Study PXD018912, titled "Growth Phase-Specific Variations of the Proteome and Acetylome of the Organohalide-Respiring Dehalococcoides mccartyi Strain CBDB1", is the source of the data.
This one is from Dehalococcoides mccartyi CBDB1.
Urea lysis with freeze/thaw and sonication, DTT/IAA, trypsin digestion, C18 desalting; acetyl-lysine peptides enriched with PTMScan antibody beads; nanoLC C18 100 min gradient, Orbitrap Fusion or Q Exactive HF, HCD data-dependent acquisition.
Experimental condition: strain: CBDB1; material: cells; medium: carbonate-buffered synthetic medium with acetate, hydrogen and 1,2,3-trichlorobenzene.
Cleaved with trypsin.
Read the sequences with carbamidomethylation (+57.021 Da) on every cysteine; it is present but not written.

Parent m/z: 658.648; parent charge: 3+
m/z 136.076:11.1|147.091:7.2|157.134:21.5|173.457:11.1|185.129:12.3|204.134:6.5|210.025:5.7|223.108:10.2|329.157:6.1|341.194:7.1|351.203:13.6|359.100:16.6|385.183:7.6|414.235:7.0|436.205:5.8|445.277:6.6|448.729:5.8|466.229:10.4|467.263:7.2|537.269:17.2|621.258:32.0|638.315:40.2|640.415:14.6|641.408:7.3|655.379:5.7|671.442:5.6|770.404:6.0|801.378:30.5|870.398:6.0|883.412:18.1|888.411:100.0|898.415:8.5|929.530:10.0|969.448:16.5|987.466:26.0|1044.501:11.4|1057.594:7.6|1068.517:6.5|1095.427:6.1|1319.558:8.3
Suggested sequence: ALAGTAGLDCGVSYTADFGK [99%]
PTMs: only the fixed ones
Molecular formula: C85H132N22O30S
Calculated mass: 1972.9200 Da
Share of listed intensity explained: 65%
Backbone bonds with an ion: 13 of 19
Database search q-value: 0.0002
Measured neutral mass: 1972.922 Da
Stretches of unproven order: A1-L2, A3-T5, A6-L8, G19-K20
Peak identities: 136.076 Y immonium, 157.134 a2, 185.129 b2, 204.134 y2, 351.203 y3, 414.235 b5, 466.229 y4, 467.263 b6-18, 537.269 y5, 638.315 y6, 655.379 b8, 770.404 b9, 801.378 y7, 870.398 y8-18, 888.411 y8, 969.448 b11-18, 987.466 b11, 1044.501 y10, 1068.517 b12-18, 1319.558 y12